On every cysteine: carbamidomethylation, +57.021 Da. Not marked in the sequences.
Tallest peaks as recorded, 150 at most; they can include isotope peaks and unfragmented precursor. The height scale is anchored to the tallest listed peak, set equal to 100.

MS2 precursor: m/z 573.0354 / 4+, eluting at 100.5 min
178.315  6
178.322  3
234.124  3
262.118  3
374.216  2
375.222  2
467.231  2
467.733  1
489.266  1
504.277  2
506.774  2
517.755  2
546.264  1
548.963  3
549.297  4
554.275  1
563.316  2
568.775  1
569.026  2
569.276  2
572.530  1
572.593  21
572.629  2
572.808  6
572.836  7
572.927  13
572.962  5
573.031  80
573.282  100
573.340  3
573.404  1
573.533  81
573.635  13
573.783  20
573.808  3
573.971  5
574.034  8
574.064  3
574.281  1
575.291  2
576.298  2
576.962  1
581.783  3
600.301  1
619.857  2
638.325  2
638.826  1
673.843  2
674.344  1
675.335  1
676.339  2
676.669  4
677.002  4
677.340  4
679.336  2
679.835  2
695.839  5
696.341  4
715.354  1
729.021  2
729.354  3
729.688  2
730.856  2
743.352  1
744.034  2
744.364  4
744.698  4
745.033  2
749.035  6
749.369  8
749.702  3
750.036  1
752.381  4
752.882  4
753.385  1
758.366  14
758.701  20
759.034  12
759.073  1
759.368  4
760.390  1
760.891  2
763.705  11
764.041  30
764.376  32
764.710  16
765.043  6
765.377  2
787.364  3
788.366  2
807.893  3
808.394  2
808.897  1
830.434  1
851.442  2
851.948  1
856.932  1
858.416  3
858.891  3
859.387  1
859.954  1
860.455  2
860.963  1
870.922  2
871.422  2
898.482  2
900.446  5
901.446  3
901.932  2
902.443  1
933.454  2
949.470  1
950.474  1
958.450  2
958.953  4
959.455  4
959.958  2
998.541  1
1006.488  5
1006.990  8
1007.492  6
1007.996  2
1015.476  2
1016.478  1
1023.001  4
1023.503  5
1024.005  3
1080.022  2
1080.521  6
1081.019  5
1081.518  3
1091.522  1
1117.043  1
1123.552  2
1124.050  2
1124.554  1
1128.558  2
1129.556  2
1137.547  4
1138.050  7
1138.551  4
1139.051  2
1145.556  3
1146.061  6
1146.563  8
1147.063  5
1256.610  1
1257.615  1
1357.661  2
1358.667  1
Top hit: NFNWAHLDIAGTAWTSGGKDK
Conf.: fairly high
Not ruled out: none found
Elemental formula: C103H149N29O31
Monoisotopic mass: 2288.0974 Da
Precursor mass error: +6.6 ppm
Explained peaks:
504.28 y5
949.47 y9
554.28 y11²⁺
374.22 z3
575.29 z6
676.34 z7
933.45 z9
467.23 z9²⁺
517.76 z10²⁺
1091.52 z11
546.26 z11²⁺
581.78 z12²⁺
638.33 z13²⁺
695.84 z14²⁺
1006.49 z19²⁺
1080.02 z20²⁺
262.12 b2
787.36 c6
900.45 c7
1015.48 c8
600.30 c10²⁺
1256.61 c11
1357.66 c12
679.34 c12²⁺
807.89 c14²⁺
858.42 c15²⁺
901.93 c16²⁺
958.95 c18²⁺
1023.00 c19²⁺
1080.52 c20²⁺
675.34 y7-NH3
375.22 z3+H
489.27 z5+H
576.30 z6+H
234.12 a2
568.78 precursor-NH3⁴⁺
573.03 precursor⁴⁺
763.71 precursor³⁺
467.73 z9²⁺ M+1
569.03 precursor-NH3⁴⁺ M+1
569.28 precursor-NH3⁴⁺ M+2
573.28 precursor⁴⁺ M+1
573.53 precursor⁴⁺ M+2
573.78 precursor⁴⁺ M+3
638.83 z13²⁺ M+1
679.84 c12²⁺ M+1
696.34 z14²⁺ M+1
764.04 precursor³⁺ M+1
764.38 precursor³⁺ M+2
764.71 precursor³⁺ M+3
788.37 c6 M+1
808.39 c14²⁺ M+1
808.90 c14²⁺ M+2
901.45 c7 M+1
902.44 c7 M+2
950.47 y9 M+1
959.46 c18²⁺ M+1
959.96 c18²⁺ M+2
1006.99 z19²⁺ M+1
1007.49 z19²⁺ M+2
1008.00 z19²⁺ M+3
1016.48 c8 M+1
1023.50 c19²⁺ M+1
1024.01 c19²⁺ M+2
1081.02 c20²⁺ M+1
1081.52 c20²⁺ M+2
1257.62 c11 M+1
1358.67 c12 M+1

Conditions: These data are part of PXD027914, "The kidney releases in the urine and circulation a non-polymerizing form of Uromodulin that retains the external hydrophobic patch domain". Sample conditions: organism: Homo sapiens; method: Orbitrap Fusion Lumos, trypsin digest, EThcD. The peptides come from proteins digested with trypsin. MS2 fragmentation method: EThcD.